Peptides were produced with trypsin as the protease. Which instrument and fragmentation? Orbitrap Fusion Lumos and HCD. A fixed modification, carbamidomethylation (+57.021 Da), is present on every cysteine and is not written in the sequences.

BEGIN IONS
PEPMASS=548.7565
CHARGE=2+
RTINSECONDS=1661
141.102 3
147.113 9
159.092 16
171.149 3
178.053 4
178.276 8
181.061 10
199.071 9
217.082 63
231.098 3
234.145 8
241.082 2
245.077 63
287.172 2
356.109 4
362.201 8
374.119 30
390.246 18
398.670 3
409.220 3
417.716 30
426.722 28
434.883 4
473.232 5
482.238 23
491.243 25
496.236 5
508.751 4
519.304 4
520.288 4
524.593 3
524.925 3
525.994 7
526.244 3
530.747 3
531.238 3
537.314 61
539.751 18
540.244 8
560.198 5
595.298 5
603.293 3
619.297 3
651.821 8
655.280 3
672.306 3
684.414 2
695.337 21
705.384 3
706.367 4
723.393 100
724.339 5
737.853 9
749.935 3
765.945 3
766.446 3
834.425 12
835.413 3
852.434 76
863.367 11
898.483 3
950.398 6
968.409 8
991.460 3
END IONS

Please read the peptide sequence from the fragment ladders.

Precursor record: m/z 548.7565 | charge 2+ | neutral mass 1095.498 Da.

y series, C-terminal end first, starting from the mass of water plus a proton (19.018):
y1 147.113: +128.095 = K
y2 234.145: +87.032 = S
y3 390.246: +156.101 = R
y4 537.314: +147.068 = F
y5 723.393: +186.079 = W
y6 852.434: +129.041 = E
Last y ion to whole peptide (MH+): 244.07 = maybe D + E, or M(+15.99) + P; order not shown

The b-ion series, read from the N-terminus, with a start of 1.007 (one proton):
b2 245.077: +244.070 = maybe D + E, or M(+15.99) + P; order not shown
b3 374.119: +129.042 = E
b4 560.198: +186.079 = W
b6 863.367: +303.169 = maybe F + R; order not shown
b7 950.398: +87.031 = S
End of the b ladder to MH+ - H2O: 128.10 = K

The steps fix <244.070>EWFRSK, where a mass stands for residues that they leave open.

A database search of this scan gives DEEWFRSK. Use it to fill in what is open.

244.070: DE, 244.070 by calculation
Whole peptide: calculated 1095.499 Da, measured 1095.498.

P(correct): 99%
Fragment annotation: 147.113 -> y1; 159.092 -> W immonium; 217.082 -> a2; 234.145 -> y2; 245.077 -> b2; 356.109 -> b3-H2O; 362.201 -> y5^2; 374.119 -> b3; 390.246 -> y3; 417.716 -> y6-H2O^2; 426.722 -> y6^2; 482.238 -> y7-H2O^2; 491.243 -> y7^2; 519.304 -> y4-H2O; 520.288 -> y4-NH3; 537.314 -> y4; 539.751 -> precursor-H2O^2; 540.244 -> precursor-NH3^2; 560.198 -> b4; 619.297 -> internal-EWFR; 705.384 -> y5-H2O; 706.367 -> y5-NH3; 723.393 -> y5; 834.425 -> y6-H2O; 835.413 -> y6-NH3; 852.434 -> y6; 863.367 -> b6; 950.398 -> b7